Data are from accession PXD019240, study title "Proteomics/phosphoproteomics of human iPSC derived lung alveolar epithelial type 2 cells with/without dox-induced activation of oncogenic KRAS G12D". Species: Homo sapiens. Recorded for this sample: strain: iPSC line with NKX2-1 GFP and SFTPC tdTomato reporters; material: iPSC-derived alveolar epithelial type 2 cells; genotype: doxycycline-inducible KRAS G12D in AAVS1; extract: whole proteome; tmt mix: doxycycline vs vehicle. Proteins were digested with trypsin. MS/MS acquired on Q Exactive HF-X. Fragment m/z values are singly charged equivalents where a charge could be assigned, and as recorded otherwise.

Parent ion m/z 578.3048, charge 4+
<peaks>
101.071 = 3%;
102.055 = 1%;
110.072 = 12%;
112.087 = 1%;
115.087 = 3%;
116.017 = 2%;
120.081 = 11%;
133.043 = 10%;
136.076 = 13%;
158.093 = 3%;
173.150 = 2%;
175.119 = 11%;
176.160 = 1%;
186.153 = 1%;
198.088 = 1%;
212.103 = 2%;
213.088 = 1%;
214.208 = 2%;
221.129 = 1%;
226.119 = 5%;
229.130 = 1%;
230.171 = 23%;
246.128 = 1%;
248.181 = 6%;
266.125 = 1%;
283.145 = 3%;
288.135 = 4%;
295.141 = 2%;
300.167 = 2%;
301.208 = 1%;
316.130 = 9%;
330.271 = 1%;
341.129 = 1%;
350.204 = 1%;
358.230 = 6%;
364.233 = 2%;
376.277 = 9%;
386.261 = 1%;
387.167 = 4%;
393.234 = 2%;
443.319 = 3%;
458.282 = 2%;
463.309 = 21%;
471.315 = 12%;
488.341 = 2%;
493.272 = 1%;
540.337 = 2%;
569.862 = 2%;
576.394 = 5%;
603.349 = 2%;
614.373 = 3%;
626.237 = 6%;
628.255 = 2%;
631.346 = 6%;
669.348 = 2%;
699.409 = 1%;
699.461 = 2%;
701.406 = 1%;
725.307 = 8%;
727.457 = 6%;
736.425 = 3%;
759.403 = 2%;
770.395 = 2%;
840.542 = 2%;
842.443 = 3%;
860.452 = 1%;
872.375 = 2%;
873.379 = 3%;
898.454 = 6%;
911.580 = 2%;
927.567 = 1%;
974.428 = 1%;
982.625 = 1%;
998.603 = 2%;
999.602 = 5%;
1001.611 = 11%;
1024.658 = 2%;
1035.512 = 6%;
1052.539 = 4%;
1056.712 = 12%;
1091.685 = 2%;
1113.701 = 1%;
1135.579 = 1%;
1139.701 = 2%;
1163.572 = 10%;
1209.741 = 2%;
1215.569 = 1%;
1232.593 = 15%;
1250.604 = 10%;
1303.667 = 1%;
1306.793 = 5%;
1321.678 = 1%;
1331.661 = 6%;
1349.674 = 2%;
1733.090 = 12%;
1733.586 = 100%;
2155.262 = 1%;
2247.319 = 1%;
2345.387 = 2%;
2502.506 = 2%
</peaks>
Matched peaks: {"376.277": "y1", "463.309": "y2", "576.394": "y3", "736.425": "y4", "393.234": "b1", "669.348": "b3", "770.395": "b4", "898.454": "b5", "1035.512": "b6", "1163.572": "b7", "1250.604": "b8", "1349.674": "b9", "1232.593": "b8-18", "1331.661": "b9-18", "1135.579": "a7", "1321.678": "a9", "101.071": "imm(Q)", "102.055": "imm(E)", "110.072": "imm(H)", "120.081": "imm(F)", "133.043": "imm(C(cam))", "136.076": "imm(Y)", "230.171": "cleaved tag"}
Leading candidate: [TMT6plex]-YFETQHQSVPQC[Carbamidomethyl]LSK[TMT6plex] [99%]
Molecular formula: C97[13C]8H162N24[15N]2O30S
Precursor error: +0.9 ppm
Share of listed intensity explained: 34%
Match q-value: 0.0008
Protein match: Vezatin (VEZT, Q9HBM0)
Residues: 401-415
Protein's organism: Homo sapiens
Order not shown by the fragments: F2-E3, P10-Q11